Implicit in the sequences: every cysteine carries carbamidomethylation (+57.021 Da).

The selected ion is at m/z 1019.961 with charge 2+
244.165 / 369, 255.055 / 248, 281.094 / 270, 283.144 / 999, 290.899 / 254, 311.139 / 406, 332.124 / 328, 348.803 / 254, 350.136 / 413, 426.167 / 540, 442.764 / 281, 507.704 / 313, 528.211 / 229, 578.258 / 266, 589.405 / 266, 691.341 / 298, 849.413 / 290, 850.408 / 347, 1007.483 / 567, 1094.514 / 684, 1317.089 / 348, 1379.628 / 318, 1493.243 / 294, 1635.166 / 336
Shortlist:
- YFDSFGDLSSASAIM[+31.9898]GNPK - probable, 90%
Calculated monoisotopic mass: 2037.8990 Da
Matched intensity: 61%
Cleavages seen: 9 of 18
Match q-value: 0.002
Precursor neutral mass: 2037.907 Da
Residues the ladder does not order: Y1-F2, S4-F5, G6-L8, S10-A11, S12-A13, M15-N17, P18-K19
Marked peaks: y2 244.165 | a2 283.144 | b2 311.139 | int. FDS-H2O 332.124 | int. FDS 350.136 | b3 426.167 | y5 578.258 | y6 691.341 | y8 849.413 | y10 1007.483 | y11 1094.514 | y14 1379.628

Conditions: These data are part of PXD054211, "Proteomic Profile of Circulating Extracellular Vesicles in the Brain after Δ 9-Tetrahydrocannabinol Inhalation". Sample origin: Rattus norvegicus. Conditions of this sample: strain: Wistar; material: cerebrospinal fluid extracellular vesicles; extract: size-exclusion EV isolation, RIPA lysis, tryptic digest. The peptides come from proteins digested with trypsin. Instrument used: Q Exactive HF-X.